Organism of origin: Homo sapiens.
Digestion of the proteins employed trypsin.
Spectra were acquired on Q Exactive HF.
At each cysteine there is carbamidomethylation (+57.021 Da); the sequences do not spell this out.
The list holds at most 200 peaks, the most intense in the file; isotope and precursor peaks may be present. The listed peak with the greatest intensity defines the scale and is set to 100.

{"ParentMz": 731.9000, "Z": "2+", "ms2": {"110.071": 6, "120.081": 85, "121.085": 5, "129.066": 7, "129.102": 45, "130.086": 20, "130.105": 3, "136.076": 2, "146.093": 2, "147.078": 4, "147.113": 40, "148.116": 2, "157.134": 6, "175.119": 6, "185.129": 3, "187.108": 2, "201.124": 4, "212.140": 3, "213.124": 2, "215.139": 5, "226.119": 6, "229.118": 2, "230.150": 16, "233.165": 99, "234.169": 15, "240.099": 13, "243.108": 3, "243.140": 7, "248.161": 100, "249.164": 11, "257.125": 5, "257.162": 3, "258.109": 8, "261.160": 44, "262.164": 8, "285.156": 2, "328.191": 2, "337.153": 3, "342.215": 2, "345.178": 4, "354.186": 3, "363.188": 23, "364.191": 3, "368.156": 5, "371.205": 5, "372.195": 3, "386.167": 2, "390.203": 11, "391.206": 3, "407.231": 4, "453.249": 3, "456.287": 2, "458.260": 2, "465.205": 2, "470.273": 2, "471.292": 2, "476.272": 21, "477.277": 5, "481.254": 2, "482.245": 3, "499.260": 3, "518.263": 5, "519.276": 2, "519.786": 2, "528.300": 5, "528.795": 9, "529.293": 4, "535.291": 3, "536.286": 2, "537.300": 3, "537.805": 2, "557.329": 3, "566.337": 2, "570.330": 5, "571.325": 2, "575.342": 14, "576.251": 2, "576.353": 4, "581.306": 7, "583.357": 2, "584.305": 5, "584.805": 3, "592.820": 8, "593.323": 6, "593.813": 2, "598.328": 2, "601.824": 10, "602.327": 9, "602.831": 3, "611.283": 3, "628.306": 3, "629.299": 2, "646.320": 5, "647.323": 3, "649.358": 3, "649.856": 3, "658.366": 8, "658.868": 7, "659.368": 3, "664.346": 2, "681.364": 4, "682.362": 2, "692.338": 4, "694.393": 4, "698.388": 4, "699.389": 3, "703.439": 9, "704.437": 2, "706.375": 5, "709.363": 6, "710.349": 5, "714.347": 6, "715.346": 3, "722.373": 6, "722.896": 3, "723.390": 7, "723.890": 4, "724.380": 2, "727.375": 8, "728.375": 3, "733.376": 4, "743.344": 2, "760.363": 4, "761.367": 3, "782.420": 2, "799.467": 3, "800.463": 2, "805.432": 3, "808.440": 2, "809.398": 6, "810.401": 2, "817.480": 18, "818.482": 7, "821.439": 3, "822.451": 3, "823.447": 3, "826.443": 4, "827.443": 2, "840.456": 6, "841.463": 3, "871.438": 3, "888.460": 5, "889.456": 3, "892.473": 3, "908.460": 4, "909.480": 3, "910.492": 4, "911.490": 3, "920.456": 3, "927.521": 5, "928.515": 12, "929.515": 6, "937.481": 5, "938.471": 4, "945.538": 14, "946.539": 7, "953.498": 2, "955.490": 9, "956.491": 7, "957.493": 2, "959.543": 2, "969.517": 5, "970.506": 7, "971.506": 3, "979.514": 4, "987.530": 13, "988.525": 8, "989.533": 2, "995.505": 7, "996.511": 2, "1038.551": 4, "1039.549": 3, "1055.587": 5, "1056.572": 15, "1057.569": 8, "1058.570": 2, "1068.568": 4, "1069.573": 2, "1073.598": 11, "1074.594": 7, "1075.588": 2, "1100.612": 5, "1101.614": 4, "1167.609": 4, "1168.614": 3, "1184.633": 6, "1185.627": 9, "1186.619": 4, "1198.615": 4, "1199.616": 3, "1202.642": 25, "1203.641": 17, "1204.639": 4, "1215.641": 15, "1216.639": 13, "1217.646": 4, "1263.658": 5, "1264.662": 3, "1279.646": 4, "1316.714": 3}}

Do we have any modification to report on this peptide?
Nope.

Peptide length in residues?
Residues: 12.

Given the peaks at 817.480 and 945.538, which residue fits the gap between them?
The gap is 128.058, which matches glutamine (Q), residue mass 128.059.

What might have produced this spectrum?
FLEQQNKVLDTK, confident

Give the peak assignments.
{"248.161": "y2+", "233.165": "a2+", "120.081": "immonium F", "129.102": "y1-H2O+", "261.160": "b2+", "147.113": "y1+", "1202.642": "y10+", "363.188": "y3+", "476.272": "y4+", "130.086": "y1-NH3+", "817.480": "y7+", "1203.641": "y10+ 13C", "230.150": "y2-H2O+", "234.169": "a2+ 13C", "1215.641": "b10+", "1056.572": "y9-NH3+", "575.342": "y5+", "945.538": "y8+", "987.530": "b8+", "240.099": "internal EQ-H2O", "1216.639": "b10+ 13C", "928.515": "y8-NH3+", "390.203": "b3+", "1073.598": "y9+", "249.164": "y2+ 13C", "601.824": "y10++", "602.327": "y10++ 13C", "1185.627": "y10-H2O+ 13C", "703.439": "y6+", "658.366": "y11++", "1057.569": "y9-NH3+ 13C", "258.109": "internal EQ", "592.820": "y10-H2O++", "988.525": "b8+ 13C", "262.164": "b2+ 13C", "1074.594": "y9+ 13C", "818.482": "y7+ 13C", "946.539": "y8+ 13C", "723.390": "prec-NH3++", "970.506": "b8-NH3+", "658.868": "y11++ 13C", "1184.633": "y10-H2O+", "929.515": "y8-NH3+ 13C", "593.323": "y10-H2O++ 13C", "646.320": "b5+", "257.125": "internal QQ", "368.156": "internal EQQ-H2O", "518.263": "b4+", "528.300": "y9-H2O++", "927.521": "y8-H2O+", "1100.612": "b9+", "477.277": "y4+ 13C", "121.085": "immonium F 13C", "371.205": "internal QNK", "1055.587": "y9-H2O+", "888.460": "b7+", "969.517": "b8-H2O+", "201.124": "internal LD-CO", "1101.614": "b9+ 13C", "760.363": "b6+", "1198.615": "b10-NH3+", "723.890": "prec-NH3++ 13C", "345.178": "y3-H2O+", "1204.639": "y10+ 13C2", "1217.646": "b10+ 13C2", "628.306": "b5-H2O+", "537.300": "y9++", "499.260": "internal QQNK", "243.108": "internal QN", "649.358": "y11-H2O++", "871.438": "b7-NH3+", "364.191": "y3+ 13C", "1199.616": "b10-NH3+ 13C", "971.506": "b8-NH3+ 13C", "761.367": "b6+ 13C", "557.329": "y5-H2O+", "659.368": "y11++ 13C2", "799.467": "y7-H2O+", "130.105": "y1-H2O+ 13C", "647.323": "b5+ 13C", "889.456": "b7+ 13C", "602.831": "y10++ 13C2", "391.206": "b3+ 13C", "722.896": "prec-H2O++", "649.856": "y11-H2O++ 13C", "372.195": "b3-H2O+", "629.299": "b5-NH3+", "342.215": "internal NKV", "458.260": "y4-H2O+", "743.344": "b6-NH3+", "704.437": "y6+ 13C", "1058.570": "y9-NH3+ 13C2", "386.167": "internal EQQ", "229.118": "internal LD", "1075.588": "y9+ 13C2", "470.273": "internal QNKV", "989.533": "b8+ 13C2", "537.805": "y9++ 13C", "148.116": "y1+ 13C"}

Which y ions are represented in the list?
y1, y2, y3, y4, y5, y6, y7, y8, y9, y10 and y11.